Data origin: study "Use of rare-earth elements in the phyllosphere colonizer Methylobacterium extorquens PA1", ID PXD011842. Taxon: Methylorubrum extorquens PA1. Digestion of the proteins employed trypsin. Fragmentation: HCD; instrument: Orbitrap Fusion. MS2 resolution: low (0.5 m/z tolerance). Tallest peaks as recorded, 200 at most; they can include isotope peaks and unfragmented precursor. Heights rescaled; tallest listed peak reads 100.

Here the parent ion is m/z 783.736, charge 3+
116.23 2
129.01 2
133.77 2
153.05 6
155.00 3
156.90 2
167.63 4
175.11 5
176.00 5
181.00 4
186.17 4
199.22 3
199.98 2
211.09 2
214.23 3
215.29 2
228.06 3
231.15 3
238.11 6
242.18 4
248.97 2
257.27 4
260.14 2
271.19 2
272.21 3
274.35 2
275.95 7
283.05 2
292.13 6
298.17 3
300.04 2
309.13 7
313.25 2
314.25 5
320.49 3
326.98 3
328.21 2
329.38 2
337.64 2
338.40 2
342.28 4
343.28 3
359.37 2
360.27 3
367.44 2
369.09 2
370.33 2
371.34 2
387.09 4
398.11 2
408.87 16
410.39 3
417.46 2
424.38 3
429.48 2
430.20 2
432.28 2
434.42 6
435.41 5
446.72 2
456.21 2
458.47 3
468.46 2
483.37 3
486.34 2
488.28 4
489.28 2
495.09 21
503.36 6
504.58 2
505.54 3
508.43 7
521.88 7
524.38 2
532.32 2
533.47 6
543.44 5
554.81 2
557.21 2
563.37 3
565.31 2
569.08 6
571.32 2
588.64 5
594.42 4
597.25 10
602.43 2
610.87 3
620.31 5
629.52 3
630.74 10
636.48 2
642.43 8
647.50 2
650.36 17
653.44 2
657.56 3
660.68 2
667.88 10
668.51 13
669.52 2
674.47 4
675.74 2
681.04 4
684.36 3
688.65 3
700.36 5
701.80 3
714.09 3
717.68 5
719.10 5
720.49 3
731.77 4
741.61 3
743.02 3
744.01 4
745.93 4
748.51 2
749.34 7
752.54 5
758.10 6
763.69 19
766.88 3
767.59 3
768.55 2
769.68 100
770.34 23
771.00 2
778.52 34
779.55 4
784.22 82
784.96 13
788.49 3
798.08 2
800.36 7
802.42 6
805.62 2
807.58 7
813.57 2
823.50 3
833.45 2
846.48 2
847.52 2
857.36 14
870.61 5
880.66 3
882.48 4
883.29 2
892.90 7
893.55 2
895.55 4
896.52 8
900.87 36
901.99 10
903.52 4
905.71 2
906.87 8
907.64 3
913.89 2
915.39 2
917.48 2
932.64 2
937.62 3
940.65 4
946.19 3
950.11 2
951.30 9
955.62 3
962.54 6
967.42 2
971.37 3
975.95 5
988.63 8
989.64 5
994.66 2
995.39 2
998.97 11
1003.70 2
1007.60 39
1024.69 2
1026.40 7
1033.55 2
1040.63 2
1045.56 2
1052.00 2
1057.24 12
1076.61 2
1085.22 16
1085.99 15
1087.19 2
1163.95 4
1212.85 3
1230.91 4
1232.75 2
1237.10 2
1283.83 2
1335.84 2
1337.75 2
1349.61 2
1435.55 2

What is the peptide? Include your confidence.
[Carbamyl]-HGVNVSVTNVPVDGDAAETLRR, 0.85

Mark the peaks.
[(900.87, "y(17) 2+"), (495.09, "y(9) 2+"), (650.36, "y(12) 2+"), (408.87, "y(7) 2+"), (1085.22, "y(21) 2+"), (857.36, "y(16) 2+"), (951.30, "b(9)"), (988.63, "y(9)"), (238.11, "b(2)"), (175.11, "y(1)"), (989.64, "y(9) iso1"), (674.47, "y(5)"), (181.00, "b(1)")]

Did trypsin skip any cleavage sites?
The sequence shows 1: after R21.